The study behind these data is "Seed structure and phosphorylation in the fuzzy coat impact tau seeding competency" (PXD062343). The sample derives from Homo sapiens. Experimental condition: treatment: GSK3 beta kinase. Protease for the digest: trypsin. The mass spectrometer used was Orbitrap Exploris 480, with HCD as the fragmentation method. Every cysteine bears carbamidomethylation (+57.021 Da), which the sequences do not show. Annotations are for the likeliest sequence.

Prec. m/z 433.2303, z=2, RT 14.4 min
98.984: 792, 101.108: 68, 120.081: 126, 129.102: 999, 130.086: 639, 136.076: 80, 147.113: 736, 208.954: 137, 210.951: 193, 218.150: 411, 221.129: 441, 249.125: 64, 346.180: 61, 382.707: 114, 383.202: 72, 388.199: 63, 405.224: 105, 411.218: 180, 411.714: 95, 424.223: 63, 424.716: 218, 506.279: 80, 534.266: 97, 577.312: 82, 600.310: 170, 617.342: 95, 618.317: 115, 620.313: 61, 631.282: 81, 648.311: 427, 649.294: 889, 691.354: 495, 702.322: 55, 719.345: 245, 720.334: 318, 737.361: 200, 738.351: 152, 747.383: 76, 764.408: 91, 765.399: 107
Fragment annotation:
y1: 147.113
y2: 218.150
y5: 617.342
y6: 764.408
y6^2: 382.707
b2: 249.125
b3: 405.224
b4: 534.266
b5: 648.311
b6: 719.345
y1-H2O: 129.102
y1-NH3: 130.086
y5-NH3: 600.310
y6-NH3: 747.383
b3-NH3: 388.199
b5-NH3: 631.282
b6-NH3: 702.322
a2: 221.129
a5: 620.313
a6: 691.354
precursor-H2O^2: 424.223
precursor-NH3^2: 424.716
immonium K: 101.108
immonium F: 120.081
Plausible peptides:
* TFRENAK	very high
Theoretical neutral mass: 864.4454 Da
Precursor error: +0.8 ppm
Matched intensity: 63%
Bonds covered: 6 of 6
Protein match: Microtubule-associated protein tau (MAPT, P10636)
Residues: 694-700
Measured neutral mass: 864.446 Da
Specificity: one end was not made by the enzyme
Residues the ladder does not order: none